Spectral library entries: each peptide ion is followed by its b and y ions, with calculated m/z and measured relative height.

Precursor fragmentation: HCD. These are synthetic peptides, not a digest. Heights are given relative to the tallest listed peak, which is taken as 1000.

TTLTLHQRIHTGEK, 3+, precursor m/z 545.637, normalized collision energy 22
147.1128[39] y1
203.1026[240] b2
316.1867[12] b3
417.2344[20] b4
420.7379[8] y7²⁺
434.2245[13] y4
476.2722[11] b8²⁺
484.7672[47] y8²⁺
532.8142[10] b9²⁺
553.2967[175] y9²⁺
571.2834[7] y5
601.3436[14] b10²⁺
609.8387[111] y10²⁺
651.8675[17] b11²⁺
660.3625[438] y11²⁺
667.3774[23] b6
716.9046[1000] y12²⁺
744.8995[78] b13²⁺
767.4285[87] y13²⁺

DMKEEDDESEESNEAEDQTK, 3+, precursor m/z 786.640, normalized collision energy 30
147.1128[138] y1
247.0747[90] b2
248.1605[267] y2
375.1697[51] b3
376.2191[190] y3
432.1580[39] b7²⁺
491.2460[502] y4
496.6793[48] b8²⁺
504.2122[152] b4
540.1953[47] b9²⁺
620.2886[573] y5
633.2549[216] b5
669.2379[34] b11²⁺
691.3257[1000] y6
748.2818[221] b6
820.3683[457] y7
834.2967[95] b14²⁺
863.3087[271] b7
934.4113[399] y8
992.3513[301] b8
1021.4432[609] y9
1079.3833[147] b9
1150.4858[214] y10
1208.4259[199] b10
1279.5284[43] y11
1337.4685[83] b11
1366.5604[42] y12

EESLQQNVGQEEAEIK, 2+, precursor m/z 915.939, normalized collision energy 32
147.1128[153] y1
259.0925[177] b2
260.1969[182] y2
346.1245[245] b3
389.2395[77] y3
452.2245[17] y8²⁺
459.2086[32] b4
460.2766[208] y4
587.2672[61] b5
589.3192[162] y5
686.8388[18] y12²⁺
715.3257[46] b6
718.3618[150] y6
846.4203[64] y7
903.4418[1000] y8
928.4371[52] b8
985.4585[20] b9
1002.5102[286] y9
1113.5171[16] b10
1116.5531[379] y10
1244.6117[251] y11
1372.6703[151] y12
1485.7544[15] y13
1572.7864[31] y14

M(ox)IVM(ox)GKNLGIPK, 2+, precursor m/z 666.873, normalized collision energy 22
147.1128[20] y1
244.1656[1000] y2
261.1267[75] b2
357.2496[21] y3
360.1952[88] b3
414.2711[30] y4
488.7513[23] b9²⁺
507.2306[49] b4
527.3552[17] y5
536.8128[138] y10²⁺
545.2934[30] b10²⁺
593.8198[16] b11²⁺
641.3981[32] y6
769.4930[13] y7
826.5145[75] y8
919.4740[26] b8
973.5499[112] y9
976.4954[33] b9
1072.6183[108] y10
1089.5795[510] b10

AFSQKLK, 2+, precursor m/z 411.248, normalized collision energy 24
147.1128[407] y1
219.1128[250] b2
260.1969[91] y2
302.1949[101] y5²⁺
375.7291[312] y6²⁺
388.2918[83] y3
516.3504[91] y4
603.3824[1000] y5
675.3824[94] b6
750.4509[95] y6

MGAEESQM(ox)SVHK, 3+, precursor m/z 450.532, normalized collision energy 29
147.1128[105] y1
189.0692[165] b2
260.1064[70] b3
284.1717[148] y2
309.1574[18] y5²⁺
373.1867[19] y6²⁺
383.2401[32] y3
389.1489[23] b4
416.7027[78] y7²⁺
470.2722[119] y4
481.2240[118] y8²⁺
518.1915[27] b5
545.7453[178] y9²⁺
581.2639[176] y10²⁺
609.7746[1000] y11²⁺
617.3076[130] y5
745.3661[55] y6
832.3982[189] y7
961.4407[120] y8
1090.4834[27] y9

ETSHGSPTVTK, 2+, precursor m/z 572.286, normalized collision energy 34
147.1128[814] y1
248.1605[876] y2
413.7245[1000] y8²⁺
507.7644[330] y10²⁺
599.2420[239] b6
689.3828[436] y7

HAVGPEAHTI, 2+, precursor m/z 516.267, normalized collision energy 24
132.1019[165] y1
209.1033[955] b2
233.1496[123] y2
308.1717[249] b3
365.1932[108] b4
400.1959[645] b8²⁺
450.7198[1000] b9²⁺
591.2885[175] b6
662.3256[191] b7
724.3624[301] y7
799.3846[148] b8
823.4308[730] y8
894.4680[306] y9

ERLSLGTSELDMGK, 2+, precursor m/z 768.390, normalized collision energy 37
147.1128[412] y1
204.1343[693] y2
286.1510[80] b2
335.1747[549] y3
450.2017[135] y4
563.2858[62] y5
656.3726[84] b6
757.4203[76] b7
844.4523[130] b8
973.4949[549] b9
1086.5790[71] b10
1201.6060[1000] b11